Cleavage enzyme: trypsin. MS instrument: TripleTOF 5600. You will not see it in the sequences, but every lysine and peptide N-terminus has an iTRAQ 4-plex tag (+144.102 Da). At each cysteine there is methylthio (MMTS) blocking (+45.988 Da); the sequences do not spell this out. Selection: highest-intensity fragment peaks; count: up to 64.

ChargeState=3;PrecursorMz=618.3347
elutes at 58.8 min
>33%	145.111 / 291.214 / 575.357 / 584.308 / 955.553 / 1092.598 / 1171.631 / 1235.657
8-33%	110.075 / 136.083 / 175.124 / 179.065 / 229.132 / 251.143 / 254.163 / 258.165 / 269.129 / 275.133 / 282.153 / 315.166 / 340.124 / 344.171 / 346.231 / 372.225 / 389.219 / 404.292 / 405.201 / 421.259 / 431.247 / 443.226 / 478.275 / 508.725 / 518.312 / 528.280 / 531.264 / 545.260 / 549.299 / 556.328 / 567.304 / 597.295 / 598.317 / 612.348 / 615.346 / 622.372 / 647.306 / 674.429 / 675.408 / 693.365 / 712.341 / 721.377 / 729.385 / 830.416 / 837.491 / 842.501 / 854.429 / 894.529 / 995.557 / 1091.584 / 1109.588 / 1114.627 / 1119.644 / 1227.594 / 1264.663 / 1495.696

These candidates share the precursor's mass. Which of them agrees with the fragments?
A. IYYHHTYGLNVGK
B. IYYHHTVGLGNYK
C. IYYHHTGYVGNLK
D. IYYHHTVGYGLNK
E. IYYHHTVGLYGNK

C
Matched b and y ions stand at 7 for A, 6 for B, 10 for C, 7 for D and 6 for E.

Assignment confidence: 99%
Fragment assignments: b3 (584.308); y1 (291.214); y4 (575.357); a3 (556.328); b2 (421.259); b4 (721.377); y7 (894.529); y6 (837.491); y2 (404.292); y9-H2O (1114.627); y8 (995.557); y5 (674.429)